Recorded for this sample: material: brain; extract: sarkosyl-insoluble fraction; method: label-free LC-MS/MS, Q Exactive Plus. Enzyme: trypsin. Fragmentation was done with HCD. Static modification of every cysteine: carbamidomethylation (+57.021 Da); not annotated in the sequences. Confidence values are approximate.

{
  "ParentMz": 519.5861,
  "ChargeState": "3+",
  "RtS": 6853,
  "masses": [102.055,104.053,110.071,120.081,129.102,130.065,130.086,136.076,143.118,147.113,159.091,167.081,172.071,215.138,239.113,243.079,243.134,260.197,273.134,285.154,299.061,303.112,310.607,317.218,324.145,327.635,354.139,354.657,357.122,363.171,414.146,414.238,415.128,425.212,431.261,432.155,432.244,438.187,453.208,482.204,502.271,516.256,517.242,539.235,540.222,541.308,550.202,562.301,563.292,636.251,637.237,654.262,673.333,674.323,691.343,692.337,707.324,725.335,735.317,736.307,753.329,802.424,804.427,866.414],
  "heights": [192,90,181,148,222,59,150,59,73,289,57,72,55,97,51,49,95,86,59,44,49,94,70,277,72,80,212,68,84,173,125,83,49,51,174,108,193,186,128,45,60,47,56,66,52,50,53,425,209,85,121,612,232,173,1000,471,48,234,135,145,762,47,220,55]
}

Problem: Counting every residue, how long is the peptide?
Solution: 13 residues in total.

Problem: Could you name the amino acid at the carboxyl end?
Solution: K = lysine.

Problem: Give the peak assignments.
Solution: 147.113: y1; 260.197: y2; 317.218: y3; 431.261: y4; 562.301: y5; 691.343: y6; 804.427: y7; 438.187: b3; 539.235: b4; 654.262: b5; 327.635: b5++; 753.329: b6; 866.414: b7; 129.102: y1-H2O; 130.086: y1-NH3; 414.238: y4-NH3; 673.333: y6-H2O; 674.323: y6-NH3; 636.251: b5-H2O; 637.237: b5-NH3; 735.317: b6-H2O; 736.307: b6-NH3; 273.134: a2; 725.335: a6; 172.071: internal NG; 215.138: internal IE-CO; 239.113: internal HT; 243.134: internal IE; 285.154: internal NGI; 303.112: internal MNG; 324.145: internal WH; 354.139: internal HTD; 432.155: internal EMNG; 453.208: internal HTDV; 540.222: internal WHTD; 102.055: immonium E; 104.053: immonium M; 110.071: immonium H; 159.091: immonium W

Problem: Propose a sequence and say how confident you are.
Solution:
- NWHTDVIEMNGIK (prob. 99%)

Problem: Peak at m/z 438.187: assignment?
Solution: That peak, m/z 438.187, is b3: the first 3 residues (NWH), charge 1+.

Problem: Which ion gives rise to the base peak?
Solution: The signal at m/z 691.343 is annotated y6: the last 6 residues (EMNGIK), charge 1+.

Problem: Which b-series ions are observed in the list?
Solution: b3, b4, b5, b6 and b7.

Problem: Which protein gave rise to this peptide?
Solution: Active breakpoint cluster region-related protein (ABR, Q12979), residues 607 to 619.